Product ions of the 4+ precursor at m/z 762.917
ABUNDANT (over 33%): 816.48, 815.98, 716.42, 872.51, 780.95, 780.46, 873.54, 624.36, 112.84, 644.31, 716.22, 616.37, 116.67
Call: TSDIAGDGTTTATILAQAIFTEGVKLVAAGR 0.60
What each peak is:
624.36	y12++
716.42	y14++
780.46	y15++
815.98	y16++
872.51	y17++
816.48	y16++ 13C

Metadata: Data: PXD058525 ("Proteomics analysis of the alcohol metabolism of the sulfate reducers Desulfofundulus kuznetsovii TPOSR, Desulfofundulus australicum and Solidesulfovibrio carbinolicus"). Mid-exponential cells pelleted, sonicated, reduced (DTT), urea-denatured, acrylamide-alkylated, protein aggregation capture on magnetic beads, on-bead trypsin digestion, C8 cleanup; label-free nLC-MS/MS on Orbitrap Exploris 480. Proteolysis: trypsin. MS2 spectra: HCD, acquired on Orbitrap Exploris 480.